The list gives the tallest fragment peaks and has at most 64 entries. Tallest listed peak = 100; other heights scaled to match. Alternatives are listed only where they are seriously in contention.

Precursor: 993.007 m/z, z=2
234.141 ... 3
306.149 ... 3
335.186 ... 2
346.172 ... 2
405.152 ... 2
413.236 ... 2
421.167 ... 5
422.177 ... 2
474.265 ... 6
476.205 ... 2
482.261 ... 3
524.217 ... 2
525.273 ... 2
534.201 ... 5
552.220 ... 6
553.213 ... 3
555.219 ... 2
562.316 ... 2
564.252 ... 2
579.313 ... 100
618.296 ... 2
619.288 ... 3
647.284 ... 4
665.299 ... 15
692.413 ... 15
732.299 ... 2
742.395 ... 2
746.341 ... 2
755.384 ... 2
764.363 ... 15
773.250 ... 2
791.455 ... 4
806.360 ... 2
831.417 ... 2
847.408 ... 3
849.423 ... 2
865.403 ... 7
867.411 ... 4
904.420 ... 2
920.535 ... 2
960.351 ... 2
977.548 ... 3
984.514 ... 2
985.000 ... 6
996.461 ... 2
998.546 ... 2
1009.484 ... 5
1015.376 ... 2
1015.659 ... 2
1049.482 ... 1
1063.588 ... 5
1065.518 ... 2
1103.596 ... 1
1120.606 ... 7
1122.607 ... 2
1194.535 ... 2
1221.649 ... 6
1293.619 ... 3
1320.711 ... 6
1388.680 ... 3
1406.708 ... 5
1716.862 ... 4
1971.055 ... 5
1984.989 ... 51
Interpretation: TGFDMIVTGSGQVIPFTKS - very high, 99%
Molecular formula: C89H141N21O28S; Intensity explained: 60%; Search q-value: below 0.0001; From protein: Aminopeptidase N-like protein peptidase family M1 (Fjoh_3437, A5FEB2); Taxon: Flavobacterium johnsoniae
Ion assignments:
| m/z | ion |
|---|---|
| 234.141 | y2 |
| 306.149 | b3 |
| 335.186 | y3 |
| 421.167 | b4 |
| 482.261 | y4 |
| 524.217 | a5 |
| 534.201 | b5-H2O |
| 552.220 | b5 |
| 579.313 | y5 |
| 647.284 | b6-H2O |
| 665.299 | b6 |
| 746.341 | b7-H2O |
| 764.363 | b7 |
| 791.455 | y7 |
| 831.417 | y16-H2O++ |
| 847.408 | b8-H2O |
| 865.403 | b8 |
| 904.420 | b9-H2O |
| 1009.484 | b10 |
| 1063.588 | y10 |
| 1120.606 | y11 |
| 1194.535 | b12 |
| 1221.649 | y12 |
| 1293.619 | b13 |
| 1320.711 | y13 |
| 1388.680 | b14-H2O |
| 1406.708 | b14 |

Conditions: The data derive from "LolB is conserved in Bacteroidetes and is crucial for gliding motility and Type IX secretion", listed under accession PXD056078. Organism(s): Flavobacterium johnsoniae. Protein digestion was performed with trypsin. The experiment used timsTOF Pro as its mass spectrometer.